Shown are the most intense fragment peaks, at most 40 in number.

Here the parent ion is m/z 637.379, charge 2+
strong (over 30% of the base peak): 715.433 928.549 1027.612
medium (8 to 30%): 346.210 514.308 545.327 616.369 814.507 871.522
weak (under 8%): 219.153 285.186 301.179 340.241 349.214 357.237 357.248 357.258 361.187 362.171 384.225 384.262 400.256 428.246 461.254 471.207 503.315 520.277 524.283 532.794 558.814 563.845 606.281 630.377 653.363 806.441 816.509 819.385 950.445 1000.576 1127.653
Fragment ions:
m/z 357.25: y3
m/z 545.33: y5
m/z 616.37: y6
m/z 715.43: y7
m/z 814.51: y8
m/z 871.52: y9
m/z 928.55: y10
m/z 1027.61: y11
m/z 514.31: y11²⁺
m/z 563.85: y12²⁺
m/z 346.21: b3
m/z 1127.65: b12
m/z 349.21: y7-H2O²⁺
m/z 219.15: a2
Peptide call: FVVGGVVATSPIK
Confidence: 0.99
PTMs: none | Theoretical neutral mass: 1272.7442 Da | Bond coverage: 10 of 12 | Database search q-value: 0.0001 | Measured neutral mass: 1272.743 Da | Residues whose order the peaks leave open: T9-S10, P11-I12

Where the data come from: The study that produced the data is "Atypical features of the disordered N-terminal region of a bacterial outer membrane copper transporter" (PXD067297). Taxon: Caulobacter vibrioides NA1000. Conditions of this sample: strain: NA1000; medium: PYE. For digestion, trypsin was used. Instrument used: timsTOF Pro.